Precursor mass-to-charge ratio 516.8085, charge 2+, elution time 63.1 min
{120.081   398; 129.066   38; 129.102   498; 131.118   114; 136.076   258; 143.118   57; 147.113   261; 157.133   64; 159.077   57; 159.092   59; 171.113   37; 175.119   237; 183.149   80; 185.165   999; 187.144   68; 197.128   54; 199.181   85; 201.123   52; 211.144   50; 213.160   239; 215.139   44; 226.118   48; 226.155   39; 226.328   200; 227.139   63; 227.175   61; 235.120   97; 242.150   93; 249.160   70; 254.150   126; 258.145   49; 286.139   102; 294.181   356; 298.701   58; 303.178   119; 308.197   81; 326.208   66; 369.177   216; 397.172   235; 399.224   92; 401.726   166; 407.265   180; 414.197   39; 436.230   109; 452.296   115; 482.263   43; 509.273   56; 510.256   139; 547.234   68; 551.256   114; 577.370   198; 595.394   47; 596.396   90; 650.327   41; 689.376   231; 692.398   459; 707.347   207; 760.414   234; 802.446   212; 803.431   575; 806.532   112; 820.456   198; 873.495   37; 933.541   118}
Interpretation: VLQN(+0.98)GLLFK
Conf.: 0.50
Alternatives: VIQN(+0.98)GILFK - 0.50
The sequence fits with Ile and with Leu.
Neutral mass: 1031.602 Da
Matched peaks under the best match:
  120.081 imm. F
  129.102 y1-H2O+
  143.118 internal GL-CO
  147.113 y1+
  171.113 internal GL
  185.165 a2+
  199.181 internal LL-CO
  213.160 b2+
  227.175 internal LL
  242.150 internal LQ
  286.139 internal N(+0.98)GL
  294.181 y2+
  399.224 internal N(+0.98)GLL
  407.265 y3+
  414.197 internal LQN(+0.98)G
  577.370 y5+
  692.398 y6+
  803.431 y7-NH3+
  820.456 y7+
  933.541 y8+

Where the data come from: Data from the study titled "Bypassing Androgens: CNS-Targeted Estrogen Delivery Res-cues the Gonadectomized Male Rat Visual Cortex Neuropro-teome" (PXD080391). The sample was taken from Rattus norvegicus. Sample details: strain: Brown Norway; material: visual cortex; treatment: orchiectomy. Enzymatic digestion was performed using trypsin. The spectra were recorded on Orbitrap Exploris 480.